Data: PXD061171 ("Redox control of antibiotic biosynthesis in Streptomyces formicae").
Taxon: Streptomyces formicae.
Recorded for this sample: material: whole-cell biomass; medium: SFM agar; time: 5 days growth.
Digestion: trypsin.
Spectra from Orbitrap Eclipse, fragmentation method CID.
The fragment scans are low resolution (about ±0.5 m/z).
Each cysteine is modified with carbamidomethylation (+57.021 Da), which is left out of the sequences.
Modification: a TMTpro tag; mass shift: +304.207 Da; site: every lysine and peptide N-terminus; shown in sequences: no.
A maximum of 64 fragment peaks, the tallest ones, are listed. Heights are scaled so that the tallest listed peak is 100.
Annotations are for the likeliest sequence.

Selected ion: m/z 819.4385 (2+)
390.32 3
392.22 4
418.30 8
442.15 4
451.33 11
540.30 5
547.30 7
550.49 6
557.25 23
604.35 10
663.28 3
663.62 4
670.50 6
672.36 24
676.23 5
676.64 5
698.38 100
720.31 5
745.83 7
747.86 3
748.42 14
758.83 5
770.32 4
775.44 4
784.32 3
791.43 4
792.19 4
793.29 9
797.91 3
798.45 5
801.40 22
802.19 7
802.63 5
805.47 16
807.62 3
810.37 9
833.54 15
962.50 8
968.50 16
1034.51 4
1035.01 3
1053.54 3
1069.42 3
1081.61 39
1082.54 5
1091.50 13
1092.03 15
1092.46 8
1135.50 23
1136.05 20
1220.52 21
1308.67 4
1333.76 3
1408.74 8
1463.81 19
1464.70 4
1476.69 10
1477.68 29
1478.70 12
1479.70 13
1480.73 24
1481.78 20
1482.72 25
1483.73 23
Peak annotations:
mz,ion
557.25,y5
670.50,y6
833.54,y7
962.50,y8
1091.50,y9
1220.52,y10
418.30,b1
547.30,b2
676.23,b3
805.47,b4
968.50,b5
1081.61,b6
1463.81,b10
442.15,y4-H2O
540.30,y5-NH3
390.32,a1
1053.54,a6
810.37,prec-H2O++
1082.54,b6 iso1
1464.70,b10 iso1
Proposed peptide: LEEEYLPGLDR - 0.99
Formula: C67[13C]7H117N15[15N]2O24
Observed mass: 1636.862 Da
Residues whose order the peaks leave open: P7-D10